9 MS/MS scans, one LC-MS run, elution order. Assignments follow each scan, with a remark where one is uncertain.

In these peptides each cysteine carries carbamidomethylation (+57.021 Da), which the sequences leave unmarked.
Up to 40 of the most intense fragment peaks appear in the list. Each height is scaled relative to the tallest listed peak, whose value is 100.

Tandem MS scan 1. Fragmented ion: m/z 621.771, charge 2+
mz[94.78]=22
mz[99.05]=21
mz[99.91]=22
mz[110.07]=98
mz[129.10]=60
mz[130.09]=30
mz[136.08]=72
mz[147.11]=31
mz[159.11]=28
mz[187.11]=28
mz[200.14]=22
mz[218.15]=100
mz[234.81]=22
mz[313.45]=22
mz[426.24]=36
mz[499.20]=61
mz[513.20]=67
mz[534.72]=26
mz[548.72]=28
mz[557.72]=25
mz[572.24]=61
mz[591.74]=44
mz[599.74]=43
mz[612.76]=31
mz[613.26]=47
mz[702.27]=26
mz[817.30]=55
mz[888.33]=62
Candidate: VSYNTDDAHAK plus a sodium ion in place of a proton (+21.982 Da), site not determined
How sure: fairly high, 90%
Source protein: Oligopeptide ABC transporter (Binding lipoprotein) (BATR1942_03350, A0ABM5LUU7) | Location: 393-403 | Observed mass: 1241.527 Da
Annotated peaks: 218.15 y(2), 110.07 Imm-H, 136.08 Imm-Y, 513.20 b(9)(2+), 888.33 b(8), 572.24 y(10)(2+), 129.10 y(1)-18, 817.30 b(7), 613.26 p-17(2+), 426.24 y(4), 612.76 p-18(2+), 147.11 y(1), 130.09 y(1)-17, 548.72 b(10)(2+), 187.11 b(2), 159.11 a(2), 702.27 b(6), 200.14 y(2)-18

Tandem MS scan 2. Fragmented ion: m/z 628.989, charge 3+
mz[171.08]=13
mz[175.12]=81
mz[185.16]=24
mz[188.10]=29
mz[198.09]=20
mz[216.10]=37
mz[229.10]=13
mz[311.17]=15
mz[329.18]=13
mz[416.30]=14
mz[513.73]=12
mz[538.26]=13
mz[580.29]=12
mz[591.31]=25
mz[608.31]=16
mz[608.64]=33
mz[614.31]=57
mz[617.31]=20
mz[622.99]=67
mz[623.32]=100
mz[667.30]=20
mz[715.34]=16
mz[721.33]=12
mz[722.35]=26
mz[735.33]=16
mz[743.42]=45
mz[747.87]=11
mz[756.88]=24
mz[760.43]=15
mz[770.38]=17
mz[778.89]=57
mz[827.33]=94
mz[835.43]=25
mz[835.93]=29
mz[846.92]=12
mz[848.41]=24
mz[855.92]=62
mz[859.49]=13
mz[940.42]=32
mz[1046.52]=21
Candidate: no reliable match
Observed mass: 1883.945 Da

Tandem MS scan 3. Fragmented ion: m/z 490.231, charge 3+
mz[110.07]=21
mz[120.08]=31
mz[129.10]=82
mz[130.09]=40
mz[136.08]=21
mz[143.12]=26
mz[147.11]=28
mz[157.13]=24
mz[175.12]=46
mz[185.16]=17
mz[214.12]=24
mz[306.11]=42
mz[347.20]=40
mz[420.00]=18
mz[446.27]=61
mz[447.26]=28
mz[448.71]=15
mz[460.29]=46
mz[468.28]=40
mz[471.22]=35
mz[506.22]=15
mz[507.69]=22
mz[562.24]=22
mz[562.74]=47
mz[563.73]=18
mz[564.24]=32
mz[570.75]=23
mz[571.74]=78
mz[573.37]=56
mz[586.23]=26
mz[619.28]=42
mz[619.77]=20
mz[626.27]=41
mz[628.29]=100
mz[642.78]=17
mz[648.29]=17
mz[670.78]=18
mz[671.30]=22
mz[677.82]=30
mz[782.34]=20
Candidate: GGVIMDVVNAEQAK plus a calcium ion in place of two protons (+37.947 Da), site not determined
How sure: low, 40%
Observed mass: 1467.671 Da
Annotated peaks: 628.29 y(11)(2+), 129.10 y(1)-18, 571.74 y(10)(2+), 562.74 y(10)-18(2+), 619.28 y(11)-18(2+), 130.09 y(1)-17, 471.22 y(13)(3+), 677.82 y(12)(2+), 147.11 y(1), 214.12 b(3), 619.77 y(11)-17(2+), 506.22 y(9)(2+), 448.71 y(8)(2+)

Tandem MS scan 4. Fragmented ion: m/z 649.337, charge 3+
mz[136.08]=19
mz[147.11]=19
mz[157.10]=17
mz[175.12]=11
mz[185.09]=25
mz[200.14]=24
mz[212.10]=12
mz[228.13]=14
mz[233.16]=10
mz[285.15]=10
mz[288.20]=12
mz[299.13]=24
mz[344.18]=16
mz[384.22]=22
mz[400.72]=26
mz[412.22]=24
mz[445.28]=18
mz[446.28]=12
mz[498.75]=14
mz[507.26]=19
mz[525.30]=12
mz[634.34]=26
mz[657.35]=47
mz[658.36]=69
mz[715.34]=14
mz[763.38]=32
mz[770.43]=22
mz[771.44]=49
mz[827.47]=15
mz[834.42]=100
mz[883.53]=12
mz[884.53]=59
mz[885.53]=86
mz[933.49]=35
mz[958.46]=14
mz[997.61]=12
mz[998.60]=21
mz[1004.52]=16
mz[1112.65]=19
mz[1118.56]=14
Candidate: M(+15.99)NKTE(-18.01)LINAVAEASELSK
How sure: very low, 20%
Other candidates: M(+15.99)NKT(-18.01)ELINAVAEASELSK (very low, 15%)
The doubt is over which residue is modified.
Observed mass: 1944.989 Da
Annotated peaks (first sequence): 834.42 y(8), 933.49 y(9), 763.38 y(7), 634.34 y(6), 507.26 b(9)(2+), 147.11 y(1), 1004.52 y(10), 715.34 b(6), 1118.56 y(11), 498.75 b(9)-17(2+), 285.15 internal-NAV

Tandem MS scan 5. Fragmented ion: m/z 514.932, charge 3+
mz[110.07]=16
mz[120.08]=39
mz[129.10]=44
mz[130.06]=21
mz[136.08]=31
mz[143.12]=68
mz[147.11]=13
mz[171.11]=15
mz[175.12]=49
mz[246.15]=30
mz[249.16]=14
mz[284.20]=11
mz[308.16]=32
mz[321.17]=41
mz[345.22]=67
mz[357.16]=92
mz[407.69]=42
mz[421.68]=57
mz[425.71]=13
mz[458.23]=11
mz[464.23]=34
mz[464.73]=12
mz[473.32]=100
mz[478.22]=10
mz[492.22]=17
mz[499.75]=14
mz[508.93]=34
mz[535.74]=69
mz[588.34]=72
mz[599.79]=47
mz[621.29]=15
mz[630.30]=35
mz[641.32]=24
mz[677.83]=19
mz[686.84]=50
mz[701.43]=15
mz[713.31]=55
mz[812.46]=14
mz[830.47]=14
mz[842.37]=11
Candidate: GIIYIDEIDKVAR with a calcium ion in place of two protons (+37.947 Da) (unlocalised)
How sure: fairly high, 90%
Source protein: ATP-dependent Clp protease ATP-binding subunit ClpX (clpX, A0ABM5LZN5) | Location: 176-188 | Observed mass: 1541.774 Da
Annotated peaks: 473.32 y(4), 588.34 y(5), 143.12 a(2), 345.22 y(3), 713.31 b(6), 686.84 y(11)(2+), 175.12 y(1), 599.79 b(10)(2+), 630.30 y(10)(2+), 508.93 p-18(3+), 136.08 Imm-Y, 246.15 y(2), 677.83 y(11)-18(2+), 492.22 y(8)(2+), 701.43 y(6), 621.29 y(10)-18(2+), 171.11 b(2), 830.47 y(7), 812.46 y(7)-18, 842.37 b(7), 284.20 b(3)

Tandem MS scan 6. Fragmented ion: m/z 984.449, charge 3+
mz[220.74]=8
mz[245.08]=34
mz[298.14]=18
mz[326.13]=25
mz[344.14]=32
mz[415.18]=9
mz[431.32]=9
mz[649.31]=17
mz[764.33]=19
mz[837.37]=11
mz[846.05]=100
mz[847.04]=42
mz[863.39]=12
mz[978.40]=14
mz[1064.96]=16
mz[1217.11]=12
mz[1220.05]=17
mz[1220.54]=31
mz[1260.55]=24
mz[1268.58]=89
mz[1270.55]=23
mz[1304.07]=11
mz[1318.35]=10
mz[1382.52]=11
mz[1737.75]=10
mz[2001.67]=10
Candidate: EDVAPPTINFELKDENCDVDCISNR as its M+1 isotope
How sure: fairly high, 90%
Modifications: only the fixed ones | Elemental formula: C122H192N34O47S2 | Explained intensity: 45% | Bond coverage: 8 of 24 | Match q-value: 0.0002 | Source protein: 3-oxoacyl-(Acyl-carrier-protein) synthase 2 (BATR1942_00925, A0ABM5LTI8) | Location: 343-367 | Observed mass: 2950.325 Da (M+1 peak)
Annotated peaks: 1268.58 y(21)(2+), 245.08 b(2), 344.14 b(3), 326.13 b(3)-18, 764.33 y(6), 1220.05 y(20)(2+), 649.31 y(5), 863.39 y(7), 1304.07 y(22)(2+), 1737.75 y(14), 415.18 b(4)

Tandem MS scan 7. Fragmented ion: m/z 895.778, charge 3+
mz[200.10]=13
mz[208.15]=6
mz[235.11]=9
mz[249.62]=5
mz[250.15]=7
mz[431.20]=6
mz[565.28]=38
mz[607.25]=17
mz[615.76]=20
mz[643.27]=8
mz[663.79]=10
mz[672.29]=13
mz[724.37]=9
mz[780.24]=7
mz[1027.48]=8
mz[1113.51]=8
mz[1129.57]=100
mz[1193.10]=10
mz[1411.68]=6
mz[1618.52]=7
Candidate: AQNSQNGNSSNQLLVPGAAQAIDQMK as its M+1 isotope
How sure: low, 60%
Observed mass: 2684.312 Da (M+1 peak)
Annotated peaks: 1129.57 y(11), 565.28 y(11)(2+), 200.10 b(2), 643.27 b(6)

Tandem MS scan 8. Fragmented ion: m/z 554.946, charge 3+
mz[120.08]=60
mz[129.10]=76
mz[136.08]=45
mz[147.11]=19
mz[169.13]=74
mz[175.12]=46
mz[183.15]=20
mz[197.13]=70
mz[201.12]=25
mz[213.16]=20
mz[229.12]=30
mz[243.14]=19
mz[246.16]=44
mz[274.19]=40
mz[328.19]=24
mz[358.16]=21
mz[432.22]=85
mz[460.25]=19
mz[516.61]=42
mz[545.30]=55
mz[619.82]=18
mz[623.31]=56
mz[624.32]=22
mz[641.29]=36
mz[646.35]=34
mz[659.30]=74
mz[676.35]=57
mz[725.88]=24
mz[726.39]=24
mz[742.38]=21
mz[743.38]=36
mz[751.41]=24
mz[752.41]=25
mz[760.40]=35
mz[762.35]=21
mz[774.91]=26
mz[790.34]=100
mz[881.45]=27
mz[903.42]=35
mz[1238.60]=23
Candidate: M(+15.99)E(-18.01)ILSSMLNTLGEAR
How sure: very low, 30%
Other candidates: M(+15.99)EILS(-18.01)SMLNTLGEAR (very low, 25%); M(+15.99)EILSS(-18.01)MLNTLGEAR (very low, 25%)
The doubt is over which residue is modified.
Source protein: Polyribonucleotide nucleotidyltransferase (pnp, A0ABM5LWP3) | Location: 532-546 | Observed mass: 1661.816 Da
Annotated peaks (first sequence): 790.34 b(7), 432.22 y(4), 659.30 b(6), 545.30 y(5), 175.12 y(1), 246.16 y(2), 641.29 b(6)-18, 743.38 y(7)-17, 760.40 y(7), 903.42 b(8), 646.35 y(6), 742.38 y(7)-18, 762.35 a(7)

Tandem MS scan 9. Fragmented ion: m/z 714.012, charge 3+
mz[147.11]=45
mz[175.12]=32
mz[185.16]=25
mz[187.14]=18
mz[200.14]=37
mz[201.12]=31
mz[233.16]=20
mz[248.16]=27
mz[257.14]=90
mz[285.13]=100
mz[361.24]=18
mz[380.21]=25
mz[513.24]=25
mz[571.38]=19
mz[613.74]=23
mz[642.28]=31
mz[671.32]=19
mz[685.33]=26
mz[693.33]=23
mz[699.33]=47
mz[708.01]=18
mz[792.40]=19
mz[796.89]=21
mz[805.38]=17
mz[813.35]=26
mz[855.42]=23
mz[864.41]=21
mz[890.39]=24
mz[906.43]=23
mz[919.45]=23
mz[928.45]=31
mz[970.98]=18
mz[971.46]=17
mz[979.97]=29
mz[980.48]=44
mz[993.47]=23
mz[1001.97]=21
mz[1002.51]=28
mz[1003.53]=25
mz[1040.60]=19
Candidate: HFLDENGFLDIETPILTK and a calcium ion in place of two protons (+37.947 Da), position not fixed by the fragments
How sure: fairly high, 90%
Source protein: Aspartate--tRNA(Asp/Asn) ligase (aspS, A0ABM5LZS3) | Location: 156-173 | Observed mass: 2139.014 Da
Annotated peaks: 285.13 b(2), 257.14 a(2), 147.11 y(1), 928.45 y(16)(2+), 642.28 b(5), 248.16 y(2), 813.35 b(7), 380.21 b(3)-18, 513.24 b(4), 890.39 b(15)(2+), 993.47 y(17)-17(2+), 613.74 b(10)(2+), 919.45 y(16)-18(2+), 1001.97 y(17)(2+), 571.38 y(5), 708.01 p-18(3+), 361.24 y(3), 805.38 y(14)-18(2+)

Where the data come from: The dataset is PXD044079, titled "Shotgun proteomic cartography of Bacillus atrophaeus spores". In terms of species, the sample is from Bacillus atrophaeus ATCC 9372. The sample: strain: ATCC 9372; material: spores; extract: SDS-PAGE single band, trypsin digest. Digestion enzyme: trypsin. Spectrometer: Q Exactive HF.